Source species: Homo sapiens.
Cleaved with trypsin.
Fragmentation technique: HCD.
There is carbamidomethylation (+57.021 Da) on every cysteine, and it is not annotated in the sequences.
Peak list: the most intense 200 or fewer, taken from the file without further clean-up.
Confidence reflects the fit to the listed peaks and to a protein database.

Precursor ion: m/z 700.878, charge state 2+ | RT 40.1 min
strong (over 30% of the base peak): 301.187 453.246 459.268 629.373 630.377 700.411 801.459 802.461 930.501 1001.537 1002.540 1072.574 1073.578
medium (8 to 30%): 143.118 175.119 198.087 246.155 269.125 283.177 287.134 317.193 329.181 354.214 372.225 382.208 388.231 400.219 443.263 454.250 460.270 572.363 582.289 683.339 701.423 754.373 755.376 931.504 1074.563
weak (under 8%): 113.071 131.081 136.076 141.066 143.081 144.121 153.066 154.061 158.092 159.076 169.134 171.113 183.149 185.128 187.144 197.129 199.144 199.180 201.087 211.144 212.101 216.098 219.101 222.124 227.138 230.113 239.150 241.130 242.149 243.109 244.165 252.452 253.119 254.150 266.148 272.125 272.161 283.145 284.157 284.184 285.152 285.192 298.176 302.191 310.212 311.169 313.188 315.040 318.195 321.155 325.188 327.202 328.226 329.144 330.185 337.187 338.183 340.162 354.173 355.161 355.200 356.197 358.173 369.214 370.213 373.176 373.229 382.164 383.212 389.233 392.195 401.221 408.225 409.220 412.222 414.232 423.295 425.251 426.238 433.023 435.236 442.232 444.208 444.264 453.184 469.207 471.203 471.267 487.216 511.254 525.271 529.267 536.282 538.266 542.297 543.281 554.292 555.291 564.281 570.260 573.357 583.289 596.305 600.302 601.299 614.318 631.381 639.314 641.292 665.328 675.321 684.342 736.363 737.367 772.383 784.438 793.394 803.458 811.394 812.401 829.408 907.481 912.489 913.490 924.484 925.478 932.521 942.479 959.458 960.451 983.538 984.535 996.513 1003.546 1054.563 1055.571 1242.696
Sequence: GTGIAAQ[+0.9840]TAGIAAAAR
Conf.: 0.99
Mods: deamidation on Q7 | Intensity explained: 74% | Protein's organism: Homo sapiens | Observed mass: 1399.741 Da | Order not fixed by the main ion series: G1-T2, T8-A9
Ions assigned: 629.373 = y_7; 801.459 = y_9; 1072.574 = y_12; 1001.537 = y_11; 930.501 = y_10; 459.268 = y_5; 1073.578 = y_12 iso1; 301.187 = a_4; 1002.540 = y_11 iso1; 453.246 = b_6-H2O; 802.461 = y_9 iso1; 630.377 = y_7 iso1; 382.208 = b_5-H2O; 388.231 = y_4; 931.504 = y_10 iso1; 372.225 = a_5; 582.289 = b_7-H2O; 198.087 = b_3-H2O; 329.181 = b_4; 317.193 = y_3; 143.118 = internal-GI-CO; 754.373 = b_9-H2O; 400.219 = b_5; 460.270 = y_5 iso1; 683.339 = b_8-H2O; 246.155 = y_2; 175.119 = y_1; 755.376 = b_9-H2O iso1; 454.250 = b_6-H2O iso1; 600.302 = b_7; 302.191 = a_4 iso1; 1054.563 = y_12-H2O; 216.098 = b_3; 583.289 = b_7-H2O iso1; 912.489 = y_10-H2O; 242.149 = internal-GIA; 383.212 = b_5-H2O iso1; 811.394 = b_10-H2O; 772.383 = b_9; 924.484 = b_11-H2O; 389.233 = y_4 iso1; 141.066 = b_2-H2O; 159.076 = b_2; 1003.546 = y_11 iso2; 373.229 = a_5 iso1; 684.342 = b_8-H2O iso1; 803.458 = y_9 iso2; 311.169 = b_4-H2O; 1055.571 = y_12-H2O iso1; 230.113 = internal-TAG; 171.113 = internal-GI; 313.188 = internal-GIAA; 829.408 = b_10; 631.381 = y_7 iso2; 330.185 = b_4 iso1; 913.490 = y_10-H2O iso1; 143.081 = internal-AA; 254.150 = internal-TGI-H2O; 401.221 = b_5 iso1; 784.438 = y_9-NH3; 158.092 = y_1-NH3; 812.401 = b_10-H2O iso1; 318.195 = y_3 iso1; 272.125 = internal-AAQ[+0.9840]; 327.202 = internal-IAAA; 185.128 = internal-IA; 201.087 = internal-AQ[+0.9840]; 272.161 = internal-TGI; 144.121 = internal-GI-CO iso1; 131.081 = a_2